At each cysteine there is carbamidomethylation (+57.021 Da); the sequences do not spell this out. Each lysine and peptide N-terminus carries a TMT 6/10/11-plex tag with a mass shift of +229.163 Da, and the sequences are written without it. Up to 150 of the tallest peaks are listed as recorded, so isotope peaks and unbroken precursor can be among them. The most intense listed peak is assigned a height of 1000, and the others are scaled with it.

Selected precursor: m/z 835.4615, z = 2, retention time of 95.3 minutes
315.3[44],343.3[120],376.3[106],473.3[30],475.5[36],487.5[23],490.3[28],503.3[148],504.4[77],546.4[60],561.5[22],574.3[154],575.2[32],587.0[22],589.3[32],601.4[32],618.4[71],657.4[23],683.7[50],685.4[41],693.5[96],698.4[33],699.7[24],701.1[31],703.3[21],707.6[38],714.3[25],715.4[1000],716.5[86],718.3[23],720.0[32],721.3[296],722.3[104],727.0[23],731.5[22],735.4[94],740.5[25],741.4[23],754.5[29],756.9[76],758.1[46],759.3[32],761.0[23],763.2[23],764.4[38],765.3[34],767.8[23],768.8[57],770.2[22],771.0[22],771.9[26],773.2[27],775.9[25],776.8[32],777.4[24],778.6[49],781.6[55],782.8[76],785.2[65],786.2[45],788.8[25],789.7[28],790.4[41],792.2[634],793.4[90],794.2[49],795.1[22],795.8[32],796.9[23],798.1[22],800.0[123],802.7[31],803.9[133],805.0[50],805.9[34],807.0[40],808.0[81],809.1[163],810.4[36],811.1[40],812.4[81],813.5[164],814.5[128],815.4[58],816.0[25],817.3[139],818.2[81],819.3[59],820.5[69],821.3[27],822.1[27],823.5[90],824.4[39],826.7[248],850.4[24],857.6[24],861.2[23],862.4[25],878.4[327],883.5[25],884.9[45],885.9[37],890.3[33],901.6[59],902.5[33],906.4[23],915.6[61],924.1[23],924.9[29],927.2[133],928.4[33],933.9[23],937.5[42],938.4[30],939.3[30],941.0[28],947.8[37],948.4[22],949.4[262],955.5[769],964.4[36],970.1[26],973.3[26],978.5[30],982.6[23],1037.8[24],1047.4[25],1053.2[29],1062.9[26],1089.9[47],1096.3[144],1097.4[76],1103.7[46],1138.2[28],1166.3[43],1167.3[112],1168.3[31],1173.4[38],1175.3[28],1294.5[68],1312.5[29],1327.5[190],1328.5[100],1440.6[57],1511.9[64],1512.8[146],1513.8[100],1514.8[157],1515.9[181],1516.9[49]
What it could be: {"LCAFAYPNQK": 0.99}
Mods: only the fixed ones | Explained intensity: 46% | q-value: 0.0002 | Taxon: Homo sapiens | Measured neutral mass: 1668.908 Da
Assigned peaks:
mz,ion
376.3,y(1)
618.4,y(3)
715.4,y(4)
878.4,y(5)
949.4,y(6)
1167.3,y(8)
1327.5,y(9)
343.3,b(1)
503.3,b(2)
574.3,b(3)
721.3,b(4)
792.2,b(5)
955.5,b(6)
1294.5,b(9)
703.3,b(4)-H2O
937.5,b(6)-H2O
693.5,a(4)
826.7,precursor-H2O++
575.2,b(3) isotope
716.5,y(4) isotope
722.3,b(4) isotope
793.4,b(5) isotope
938.4,b(6)-H2O isotope
1168.3,y(8) isotope
1328.5,y(9) isotope

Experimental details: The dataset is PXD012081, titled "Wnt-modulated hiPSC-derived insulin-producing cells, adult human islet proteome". Sampled organism(s): Homo sapiens. Experimental condition: run type: fraction series; material: hiPSC-derived pancreatic endocrine cells and adult pancreatic islets (mixed in TMT pool); extract: basic pH reversed-phase peptide fraction. Proteolysis was carried out with trypsin. Acquisition: CID on Orbitrap Fusion. Low-resolution MS/MS; allow 0.5 m/z on fragment masses.